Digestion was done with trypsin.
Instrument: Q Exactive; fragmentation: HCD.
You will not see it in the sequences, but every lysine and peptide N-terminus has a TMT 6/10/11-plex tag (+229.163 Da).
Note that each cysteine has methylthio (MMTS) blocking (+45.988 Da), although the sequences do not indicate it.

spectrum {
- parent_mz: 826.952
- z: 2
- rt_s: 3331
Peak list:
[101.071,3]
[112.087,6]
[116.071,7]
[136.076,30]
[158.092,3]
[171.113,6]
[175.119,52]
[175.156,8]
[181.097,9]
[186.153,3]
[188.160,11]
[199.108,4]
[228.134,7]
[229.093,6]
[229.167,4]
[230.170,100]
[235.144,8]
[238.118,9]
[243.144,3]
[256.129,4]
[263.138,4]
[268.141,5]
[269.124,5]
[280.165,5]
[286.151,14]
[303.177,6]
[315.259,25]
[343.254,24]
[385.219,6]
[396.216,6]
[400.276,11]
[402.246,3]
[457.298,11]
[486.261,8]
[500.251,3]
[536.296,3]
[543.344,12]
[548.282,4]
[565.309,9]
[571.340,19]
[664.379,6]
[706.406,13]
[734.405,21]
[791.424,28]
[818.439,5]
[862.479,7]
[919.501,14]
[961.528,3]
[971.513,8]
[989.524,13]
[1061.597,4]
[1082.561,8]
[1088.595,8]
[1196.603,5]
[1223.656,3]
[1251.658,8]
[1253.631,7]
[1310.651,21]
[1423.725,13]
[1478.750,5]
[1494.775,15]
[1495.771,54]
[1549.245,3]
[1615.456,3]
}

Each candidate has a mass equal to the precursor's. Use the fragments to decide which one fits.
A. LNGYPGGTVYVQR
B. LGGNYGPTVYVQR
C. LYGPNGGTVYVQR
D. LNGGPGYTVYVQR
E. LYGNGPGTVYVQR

The answer is B. Matched b and y ions: 12 for A, 20 for B, 10 for C, 14 for D and 12 for E.

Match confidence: 99%
Assignments:
230.170: tag ion
175.119: y1
136.076: imm. Y
791.424: b6
315.259: a1
343.254: b1
734.405: b5
1310.651: y12
571.340: b4
286.151: y2-NH3
919.501: y8
706.406: a5
989.524: b8
543.344: a4
400.276: b2
457.298: b3
565.309: y4
238.118: int. GPT-H2O
181.097: int. PT-H2O
1251.658: b10
971.513: b8-H2O
235.144: int. VY-CO
1088.595: b9
1082.561: y9
1253.631: y11
228.134: int. VQ
862.479: y7
112.087: imm. R-NH3
303.177: y2
171.113: int. PT-CO
385.219: y3-NH3
229.093: int. GGN
664.379: y5
818.439: precursor-NH3++
1196.603: y10
548.282: y4-NH3
263.138: int. VY
199.108: int. PT
256.129: int. GPT
101.071: imm. Q
1223.656: a10
961.528: a8
402.246: y3
158.092: y1-NH3